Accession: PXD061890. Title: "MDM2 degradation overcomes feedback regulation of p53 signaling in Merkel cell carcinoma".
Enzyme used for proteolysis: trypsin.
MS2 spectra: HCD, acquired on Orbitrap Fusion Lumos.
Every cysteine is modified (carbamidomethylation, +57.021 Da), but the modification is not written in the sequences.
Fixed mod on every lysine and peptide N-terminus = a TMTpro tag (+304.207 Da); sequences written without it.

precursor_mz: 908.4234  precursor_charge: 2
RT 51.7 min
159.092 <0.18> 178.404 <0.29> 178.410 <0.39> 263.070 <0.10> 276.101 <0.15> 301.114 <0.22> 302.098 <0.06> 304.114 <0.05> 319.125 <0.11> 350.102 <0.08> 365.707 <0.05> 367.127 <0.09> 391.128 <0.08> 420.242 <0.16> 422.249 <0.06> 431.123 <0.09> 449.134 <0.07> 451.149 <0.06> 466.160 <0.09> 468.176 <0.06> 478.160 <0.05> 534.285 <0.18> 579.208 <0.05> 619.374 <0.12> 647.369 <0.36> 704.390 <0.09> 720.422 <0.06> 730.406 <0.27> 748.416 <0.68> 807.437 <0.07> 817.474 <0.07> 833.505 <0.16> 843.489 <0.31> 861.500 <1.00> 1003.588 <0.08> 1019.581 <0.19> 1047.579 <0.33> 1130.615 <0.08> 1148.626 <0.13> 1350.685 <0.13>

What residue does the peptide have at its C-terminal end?
Aspartate, symbol D.

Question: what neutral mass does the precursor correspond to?
Multiplying (m/z − 1.00728) by 2 gives a neutral mass of 1814.832 Da.

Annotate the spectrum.
319.125 → y3 +QGD
466.160 → y4 +M(ox)
420.242 → b1 +D
534.285 → b2 +N
647.369 → b3 +L
748.416 → b4 +T
861.500 → b5 +L
1047.579 → b6 +W
1148.626 → b7 +T
1350.685 → b9 +SD
301.114 → y3-18
302.098 → y3-17
449.134 → y4-17
730.406 → b4-18
843.489 → b5-18
1130.615 → b7-18
619.374 → a3
720.422 → a4
833.505 → a5
1019.581 → a6
263.070 → internal DM(ox)
276.101 → internal M(ox)Q
304.114 → internal TSD
350.102 → internal SDM(ox)
391.128 → internal DM(ox)Q
451.149 → internal TSDM(ox)
478.160 → internal SDM(ox)Q
159.092 → Imm-W

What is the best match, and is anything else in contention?
DNLTLWTSDM(ox)QGD (confidence 0.99)

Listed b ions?
b1, b2, b3, b4, b5, b6, b7 and b9.

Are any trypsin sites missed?
None.

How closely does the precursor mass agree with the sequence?
Using the theoretical m/z of 908.4231, one obtains an error of +0.3 ppm.